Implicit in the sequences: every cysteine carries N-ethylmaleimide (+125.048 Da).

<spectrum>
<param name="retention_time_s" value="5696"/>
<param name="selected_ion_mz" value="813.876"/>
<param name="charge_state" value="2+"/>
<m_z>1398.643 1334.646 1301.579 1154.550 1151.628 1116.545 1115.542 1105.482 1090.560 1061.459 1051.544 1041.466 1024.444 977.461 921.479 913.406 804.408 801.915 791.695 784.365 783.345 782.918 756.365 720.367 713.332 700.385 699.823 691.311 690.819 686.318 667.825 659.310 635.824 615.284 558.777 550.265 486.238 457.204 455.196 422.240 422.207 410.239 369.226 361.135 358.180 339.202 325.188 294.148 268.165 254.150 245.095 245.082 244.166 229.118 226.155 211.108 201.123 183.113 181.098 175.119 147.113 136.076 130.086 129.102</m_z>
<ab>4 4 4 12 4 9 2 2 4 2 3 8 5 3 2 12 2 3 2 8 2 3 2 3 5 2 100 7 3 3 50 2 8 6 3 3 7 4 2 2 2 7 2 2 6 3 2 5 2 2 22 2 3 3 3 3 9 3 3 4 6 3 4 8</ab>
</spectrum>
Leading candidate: EVPM(ox)LQEAYQQM(ox)K [99%]
Share of listed intensity explained: 76%
Cleavages seen: 11 of 12
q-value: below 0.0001
Marked peaks:
129.102 y1-H2O
130.086 y1-NH3
136.076 imm. Y
147.113 y1
201.123 a2
211.108 b2-H2O
229.118 b2
245.095 PM(ox) internal
294.148 y2
358.180 PM(ox)L internal
422.207 y3
455.196 b4-H2O
457.204 y7++
486.238 PM(ox)LQ internal
550.265 y4
615.284 PM(ox)LQE internal
667.825 y11-CH4SO++
686.318 PM(ox)LQEA internal
690.819 y11-H2O++
691.311 y11-NH3++
699.823 y11++
713.332 y5
720.367 y6-CH4SO
784.365 y6
913.406 y7
1024.444 y8-NH3
1041.466 y8
1154.550 y9
1301.579 y10
1334.646 y11-CH4SO
1398.643 y11

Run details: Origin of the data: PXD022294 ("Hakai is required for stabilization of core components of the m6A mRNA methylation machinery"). The sample was prepared from Drosophila melanogaster. The sample: strain: S2R+; material: cells; genotype: control knockdown (lacZ dsRNA). The proteins underwent trypsin digestion. Data were collected with HCD fragmentation on Q Exactive Plus.